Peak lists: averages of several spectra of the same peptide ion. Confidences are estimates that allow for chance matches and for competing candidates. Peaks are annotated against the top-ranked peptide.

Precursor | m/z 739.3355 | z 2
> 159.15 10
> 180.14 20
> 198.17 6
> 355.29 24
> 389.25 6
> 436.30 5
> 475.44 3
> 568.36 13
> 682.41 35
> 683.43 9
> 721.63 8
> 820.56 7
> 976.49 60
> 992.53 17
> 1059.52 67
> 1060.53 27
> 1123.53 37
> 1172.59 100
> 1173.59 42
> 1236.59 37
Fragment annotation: 568.36 is y4, 682.41 is y5 +N, 976.49 is y7 +MY, 1123.53 is y8 +M[+15.9949], 1236.59 is y9 +L, 355.29 is b3 +LQL, 436.30 is y3-NH3, 683.43 is y5 iso1
Best hit: LQLM[+15.9949]MYNDMFR
Assignment confidence: 50%
Other contenders: LQLMM[+15.9949]YNDMFR [45%]

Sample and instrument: The sample derives from Zea mays. Method used for fragmentation: HCD. Low-resolution MS/MS; allow 0.5 m/z on fragment masses.